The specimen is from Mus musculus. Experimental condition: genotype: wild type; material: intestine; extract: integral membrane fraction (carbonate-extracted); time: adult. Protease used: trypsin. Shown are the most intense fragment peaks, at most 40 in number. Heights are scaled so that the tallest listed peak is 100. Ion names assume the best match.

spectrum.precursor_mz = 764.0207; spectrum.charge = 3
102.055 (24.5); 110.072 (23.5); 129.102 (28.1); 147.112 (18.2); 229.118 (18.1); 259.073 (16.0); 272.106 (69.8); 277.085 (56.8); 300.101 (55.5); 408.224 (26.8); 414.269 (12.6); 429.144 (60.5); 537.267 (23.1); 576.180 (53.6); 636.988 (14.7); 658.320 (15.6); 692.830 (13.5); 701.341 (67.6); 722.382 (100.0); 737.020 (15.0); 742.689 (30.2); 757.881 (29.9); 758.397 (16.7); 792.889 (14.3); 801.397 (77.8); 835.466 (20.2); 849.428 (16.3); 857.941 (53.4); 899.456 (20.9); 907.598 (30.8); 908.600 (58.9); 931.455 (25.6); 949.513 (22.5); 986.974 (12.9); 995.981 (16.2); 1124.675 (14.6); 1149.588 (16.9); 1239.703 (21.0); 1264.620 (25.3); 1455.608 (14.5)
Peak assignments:
y1	147.112
y3	408.224
y4	537.267
y6	722.382
y7	835.466
y8	949.513
y10	1149.588
y11	1264.620
y12^2	701.341
y13^2	757.881
y14^2	801.397
y15^2	857.941
y16^2	931.455
y17^2	995.981
b3	300.101
b4	429.144
b5	576.180
y1-18	129.102
y12-17^2	692.830
y14-17^2	792.889
y15-17^2	849.428
y16-64^2	899.456
y17-18^2	986.974
a3	272.106
parent-64^3	742.689
int(VE)	229.118
int(EM[Oxidation]-18)	259.073
int(EM[Oxidation])	277.085
imm E	102.055
imm H	110.072
First choice: C[Pyro-carbamidomethyl]GVEM[Oxidation]LSLHDAENIGKENFK
Est. probability: 70%
Alternatives: none in contention
Observed mass: 2289.040 Da